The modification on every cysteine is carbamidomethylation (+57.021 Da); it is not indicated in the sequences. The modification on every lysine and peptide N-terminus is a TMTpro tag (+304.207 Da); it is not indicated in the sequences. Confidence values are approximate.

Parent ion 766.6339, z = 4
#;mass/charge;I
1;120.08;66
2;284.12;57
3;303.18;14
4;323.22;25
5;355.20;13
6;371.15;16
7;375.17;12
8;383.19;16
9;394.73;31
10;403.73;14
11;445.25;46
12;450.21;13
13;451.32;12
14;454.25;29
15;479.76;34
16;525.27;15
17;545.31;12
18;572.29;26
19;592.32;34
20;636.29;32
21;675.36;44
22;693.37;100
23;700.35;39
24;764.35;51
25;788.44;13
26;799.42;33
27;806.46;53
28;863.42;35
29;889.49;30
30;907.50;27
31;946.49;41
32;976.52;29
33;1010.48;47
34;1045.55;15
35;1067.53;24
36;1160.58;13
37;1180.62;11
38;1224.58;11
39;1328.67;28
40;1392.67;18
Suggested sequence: ESATITCLVTGFSPADVFVQWM[Oxidation]QR
Certainty: 99%
Other candidates: none in contention
Calculated monoisotopic mass: 3062.5166 Da | Precursor error: -3.3 ppm | Explained intensity: 78% | Bonds covered: 14 of 23 | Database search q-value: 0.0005 | Measured neutral mass: 3062.506 Da | Order not fixed by the main ion series: E1-A3, V9-S13, P14-A15, D16-V17, Q23-R24
Fragment annotation:
  303.18 y2
  450.21 y3
  636.29 y4
  764.35 y5
  863.42 y6
  1010.48 y7
  1224.58 y9
  1392.67 y11
  592.32 b3
  693.37 b4
  806.46 b5
  907.50 b6
  1067.53 b7
  1180.62 b8
  572.29 y4-64
  700.35 y5-64
  799.42 y6-64
  946.49 y7-64
  1045.55 y8-64
  1160.58 y9-64
  1328.67 y11-64
  675.36 b4-18
  788.44 b5-18
  889.49 b6-18
  284.12 int(PAD)
  371.15 int(SPAD)
  375.17 int(ITC)
  383.19 int(PADV)
  120.08 Imm-F

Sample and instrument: The sample derives from Homo sapiens. The protease used was trypsin. Data were collected with HCD fragmentation on Orbitrap Exploris 480.